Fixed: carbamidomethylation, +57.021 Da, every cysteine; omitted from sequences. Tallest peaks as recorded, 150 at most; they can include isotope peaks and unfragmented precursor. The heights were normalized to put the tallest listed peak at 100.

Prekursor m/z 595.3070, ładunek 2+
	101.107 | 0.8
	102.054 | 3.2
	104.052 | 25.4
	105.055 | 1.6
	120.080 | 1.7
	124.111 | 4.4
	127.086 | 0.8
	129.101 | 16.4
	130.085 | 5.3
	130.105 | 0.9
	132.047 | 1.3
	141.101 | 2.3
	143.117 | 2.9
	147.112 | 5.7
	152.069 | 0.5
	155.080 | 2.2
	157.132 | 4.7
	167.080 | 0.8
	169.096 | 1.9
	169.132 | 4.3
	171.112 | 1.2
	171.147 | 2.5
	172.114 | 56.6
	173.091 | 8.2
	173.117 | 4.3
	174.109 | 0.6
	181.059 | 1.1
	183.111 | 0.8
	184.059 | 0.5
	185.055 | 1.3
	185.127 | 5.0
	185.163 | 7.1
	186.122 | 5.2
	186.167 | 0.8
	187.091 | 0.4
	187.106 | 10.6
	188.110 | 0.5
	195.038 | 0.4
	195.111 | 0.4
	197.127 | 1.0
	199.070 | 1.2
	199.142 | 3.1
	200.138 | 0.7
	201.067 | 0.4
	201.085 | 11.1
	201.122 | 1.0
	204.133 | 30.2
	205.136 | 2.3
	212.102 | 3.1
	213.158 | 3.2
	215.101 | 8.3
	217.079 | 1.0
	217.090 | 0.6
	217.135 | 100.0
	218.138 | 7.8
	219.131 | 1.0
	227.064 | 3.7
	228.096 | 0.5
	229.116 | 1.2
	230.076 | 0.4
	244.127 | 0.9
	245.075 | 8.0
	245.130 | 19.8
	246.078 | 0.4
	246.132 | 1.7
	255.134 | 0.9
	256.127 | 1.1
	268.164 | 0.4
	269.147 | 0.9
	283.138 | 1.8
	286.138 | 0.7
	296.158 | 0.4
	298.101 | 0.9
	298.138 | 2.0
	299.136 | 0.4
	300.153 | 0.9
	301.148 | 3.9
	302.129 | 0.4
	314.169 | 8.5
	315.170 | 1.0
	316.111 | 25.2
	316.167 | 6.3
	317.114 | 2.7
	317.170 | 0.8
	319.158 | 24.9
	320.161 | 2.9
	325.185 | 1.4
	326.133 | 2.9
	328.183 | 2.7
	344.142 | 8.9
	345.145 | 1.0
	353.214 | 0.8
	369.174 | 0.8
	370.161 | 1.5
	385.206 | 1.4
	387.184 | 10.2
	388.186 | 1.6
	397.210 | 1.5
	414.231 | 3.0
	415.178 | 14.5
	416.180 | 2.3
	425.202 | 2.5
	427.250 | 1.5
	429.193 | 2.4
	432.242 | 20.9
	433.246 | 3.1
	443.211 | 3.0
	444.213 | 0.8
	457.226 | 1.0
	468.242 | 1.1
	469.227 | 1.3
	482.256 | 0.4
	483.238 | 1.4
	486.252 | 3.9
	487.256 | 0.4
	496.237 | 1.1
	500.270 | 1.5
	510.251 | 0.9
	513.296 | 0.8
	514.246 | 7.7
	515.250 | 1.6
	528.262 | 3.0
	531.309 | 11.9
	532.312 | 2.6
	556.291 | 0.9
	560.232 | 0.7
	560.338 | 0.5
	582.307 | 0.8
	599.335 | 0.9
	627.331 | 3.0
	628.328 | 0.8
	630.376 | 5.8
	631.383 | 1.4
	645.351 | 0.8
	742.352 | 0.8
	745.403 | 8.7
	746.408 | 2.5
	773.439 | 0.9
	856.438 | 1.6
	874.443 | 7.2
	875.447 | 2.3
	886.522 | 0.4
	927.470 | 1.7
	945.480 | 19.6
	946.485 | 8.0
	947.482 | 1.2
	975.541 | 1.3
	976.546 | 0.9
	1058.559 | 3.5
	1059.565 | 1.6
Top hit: MLAEDVVIDGK, probability 99%
Explained intensity: 76%
Protein's organism: Streptomyces coelicolor
Order not fixed by the main ion series: none
Labelled peaks: 101.107 K immonium, 102.054 E immonium, 104.052 M immonium, 105.055 M immonium+i, 129.101 y1-18, 130.085 y1-17, 130.105 y1-18+i, 147.112 y1, 157.132 LA-28 internal, 171.147 VV-28 internal, 173.091 AE-28 internal, 185.127 LA internal, 185.163 VI-28 internal, 186.122 y2-18, 186.167 VI-28 internal+i, 187.106 y2-17, 188.110 y2-17+i, 199.142 VV internal, 201.085 AE internal, 201.122 ID-28 internal, 204.133 y2, 205.136 y2+i, 213.158 VI internal, 215.101 DV internal, 217.079 ED-28 internal, 217.135 a2, 218.138 a2+i, 227.064 ED-18 internal, 229.116 ID internal, 245.075 ED internal, 245.130 b2, 246.078 ED internal+i, 246.132 b2+i, 286.138 IDG internal, 296.158 LAE-18 internal, 298.101 AED-18 internal, 301.148 y3-18, 302.129 y3-17, 314.169 LAE internal, 315.170 LAE internal+i, 316.111 AED internal, 316.167 b3, 317.114 AED internal+i, 317.170 b3+i, 319.158 y3, 320.161 y3+i, 326.133 EDV-18 internal, 328.183 VID internal, 344.142 EDV internal, 345.145 EDV internal+i, 385.206 VIDG internal, 414.231 y4-18, 415.178 AEDV internal, 416.180 AEDV internal+i, 427.250 DVVI internal, 429.193 LAED internal, 432.242 y4, 433.246 y4+i, 443.211 EDVV internal, 444.213 EDVV internal+i, 513.296 y5-18, 531.309 y5, 532.312 y5+i, 560.232 b5, 630.376 y6, 631.383 y6+i, 745.403 y7, 746.408 y7+i, 856.438 y8-18, 874.443 y8, 875.447 y8+i, 927.470 y9-18, 945.480 y9, 946.485 y9+i, 947.482 y9+2i, 1058.559 y10, 1059.565 y10+i

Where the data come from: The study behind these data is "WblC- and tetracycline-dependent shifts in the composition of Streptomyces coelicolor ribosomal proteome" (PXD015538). Material from Streptomyces coelicolor A3(2) was analysed. Recorded for this sample: strain: A3(2); material: 70S ribosome fraction; genotype: wild type; treatment: untreated. Peptides were produced with trypsin as the protease. Precursors were fragmented using HCD; instrument: Q Exactive.